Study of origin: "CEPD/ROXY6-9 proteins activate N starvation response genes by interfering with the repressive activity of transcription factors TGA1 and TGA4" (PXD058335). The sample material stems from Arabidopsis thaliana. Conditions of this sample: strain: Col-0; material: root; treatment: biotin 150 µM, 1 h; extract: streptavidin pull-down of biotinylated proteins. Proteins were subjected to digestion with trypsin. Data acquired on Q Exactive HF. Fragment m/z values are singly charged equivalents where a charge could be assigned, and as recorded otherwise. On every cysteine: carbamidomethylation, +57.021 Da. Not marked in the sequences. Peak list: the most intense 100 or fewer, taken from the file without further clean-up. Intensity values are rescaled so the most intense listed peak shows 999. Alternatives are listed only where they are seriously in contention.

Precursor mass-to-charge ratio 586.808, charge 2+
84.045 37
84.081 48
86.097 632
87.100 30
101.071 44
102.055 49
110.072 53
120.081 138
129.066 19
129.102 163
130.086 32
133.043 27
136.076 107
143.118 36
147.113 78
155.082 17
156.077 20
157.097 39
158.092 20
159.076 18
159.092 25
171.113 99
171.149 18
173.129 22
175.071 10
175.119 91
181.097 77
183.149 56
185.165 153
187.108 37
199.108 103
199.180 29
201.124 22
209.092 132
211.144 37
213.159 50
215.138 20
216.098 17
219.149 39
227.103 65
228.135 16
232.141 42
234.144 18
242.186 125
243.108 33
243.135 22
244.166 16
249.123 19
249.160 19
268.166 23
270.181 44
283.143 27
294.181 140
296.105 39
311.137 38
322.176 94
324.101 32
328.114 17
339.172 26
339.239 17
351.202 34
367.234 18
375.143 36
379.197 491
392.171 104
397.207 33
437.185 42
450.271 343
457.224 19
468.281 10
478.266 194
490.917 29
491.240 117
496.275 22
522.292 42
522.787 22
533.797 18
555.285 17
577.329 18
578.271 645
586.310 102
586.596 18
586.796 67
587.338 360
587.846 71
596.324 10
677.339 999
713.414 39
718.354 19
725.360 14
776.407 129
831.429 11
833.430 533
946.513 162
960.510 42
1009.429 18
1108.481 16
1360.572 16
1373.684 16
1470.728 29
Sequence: EPIGVVSVCGR, probability 0.99
Modifications: only the fixed ones | Chemical formula: C49H85N15O16S | Monoisotopic mass: 1171.6019 Da | Explained intensity: 64% | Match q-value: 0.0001 | Stretches of unproven order: none
Interpreted peaks: imm E-H2O = 84.05, imm L/I = 86.10, imm L/I iso1 = 87.10, a1 = 102.06, internal-GV-CO = 129.10, imm C(cam) = 133.04, internal-IG-CO = 143.12, internal-GV = 157.10, y1-NH3 = 158.09, internal-IG = 171.11, y1 = 175.12, internal-PI-CO = 183.15, internal-VS = 187.11, a2 = 199.11, b2-H2O = 209.09, internal-PI = 211.14, b2 = 227.10, y2 = 232.14, internal-PIG = 268.17, internal-IGV = 270.18, b3-H2O = 322.18, y6++ = 339.17, internal-PIGV = 367.23, y3-NH3 = 375.14, b4-H2O = 379.20, y3 = 392.17, b4 = 397.21, a5 = 468.28, b5-H2O = 478.27, y4 = 491.24, b5 = 496.28, y10++ = 522.29, b6-H2O = 577.33, y5 = 578.27, y6 = 677.34, y7 = 776.41, y8 = 833.43, y9 = 946.51